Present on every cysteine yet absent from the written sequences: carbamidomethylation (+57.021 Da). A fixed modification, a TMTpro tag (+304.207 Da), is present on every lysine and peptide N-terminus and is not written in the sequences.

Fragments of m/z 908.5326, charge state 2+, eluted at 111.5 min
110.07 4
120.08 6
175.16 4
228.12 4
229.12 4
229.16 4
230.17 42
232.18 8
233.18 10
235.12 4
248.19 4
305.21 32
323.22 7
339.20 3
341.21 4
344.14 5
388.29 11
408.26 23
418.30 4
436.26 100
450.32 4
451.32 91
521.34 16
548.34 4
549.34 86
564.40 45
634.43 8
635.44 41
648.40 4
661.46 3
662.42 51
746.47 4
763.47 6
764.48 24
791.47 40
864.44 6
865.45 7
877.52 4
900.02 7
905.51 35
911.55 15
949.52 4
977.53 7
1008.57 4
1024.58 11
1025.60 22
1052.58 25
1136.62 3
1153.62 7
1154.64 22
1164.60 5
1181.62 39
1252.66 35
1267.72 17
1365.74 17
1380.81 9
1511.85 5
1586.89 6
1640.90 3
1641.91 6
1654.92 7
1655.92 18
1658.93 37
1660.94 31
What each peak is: 451.32 is y1 +K, 564.40 is y2 +L, 635.44 is y3 +A, 764.48 is y4 +E, 911.55 is y5 +F, 1025.60 is y6 +N, 1154.64 is y7 +E, 1267.72 is y8 +I, 1380.81 is y9 +I, 436.26 is b1 +M, 549.34 is b2 +I, 662.42 is b3 +I, 791.47 is b4 +E, 905.51 is b5 +N, 1052.58 is b6 +F, 1181.62 is b7 +E, 1252.66 is b8 +A, 1365.74 is b9 +L, 746.47 is y4-18, 1008.57 is y6-17, 1136.62 is y7-18, 1164.60 is b7-17, 408.26 is a1, 521.34 is a2, 634.43 is a3, 763.47 is a4, 877.52 is a5, 1024.58 is a6, 1153.62 is a7, 900.02 is prec-17^2, 120.08 is imm(F), 305.21 is whole tag
Putative peptide: MIIENFEALK
Chance of being right: 99%
Theoretical neutral mass: 1815.0461 Da
Cleavages seen: 9 of 9
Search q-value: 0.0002
Protein: RNA-binding protein 26 (RBM26, Q5T8P6)
Location: 5-14
Taxon: Homo sapiens
Order not fixed by the main ion series: none

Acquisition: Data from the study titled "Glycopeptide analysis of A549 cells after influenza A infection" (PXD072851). Sample conditions: organism: Homo sapiens; influenza A virus; strain: A549; material: cells; fraction: F14. The protease here was trypsin. Method used for fragmentation: HCD.